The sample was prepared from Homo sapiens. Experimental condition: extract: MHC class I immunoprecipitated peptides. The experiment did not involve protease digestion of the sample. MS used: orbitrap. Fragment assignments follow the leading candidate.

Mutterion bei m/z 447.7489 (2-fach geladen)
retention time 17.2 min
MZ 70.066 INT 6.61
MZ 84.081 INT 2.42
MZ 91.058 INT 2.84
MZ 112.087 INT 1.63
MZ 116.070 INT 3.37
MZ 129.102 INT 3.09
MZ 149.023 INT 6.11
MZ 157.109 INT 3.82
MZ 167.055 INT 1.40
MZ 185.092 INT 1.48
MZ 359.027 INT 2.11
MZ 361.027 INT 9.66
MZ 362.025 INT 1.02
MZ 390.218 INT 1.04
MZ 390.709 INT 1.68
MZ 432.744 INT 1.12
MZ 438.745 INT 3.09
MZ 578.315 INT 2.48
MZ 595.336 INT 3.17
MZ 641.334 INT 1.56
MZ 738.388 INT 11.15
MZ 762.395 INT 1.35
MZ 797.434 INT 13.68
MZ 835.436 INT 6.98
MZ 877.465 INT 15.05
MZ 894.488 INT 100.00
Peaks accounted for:
* 116.07 = y1
* 641.33 = y7
* 738.39 = y8
* 595.34 = b6
* 390.22 = b8(2+)
* 185.09 = y2-18
* 578.32 = b6-17
* 762.40 = b8-17
* 438.75 = parent-18(2+)
* 894.49 = parent
* 70.07 = imm. P
* 112.09 = imm. R-17
ID: RPAGGRPSP
Reliability: 99%
PTMs: none; Elemental formula: C37H63N15O11; Calculated mass: 893.4831 Da; Intensity explained: 66%; Backbone bonds with an ion: 4 of 8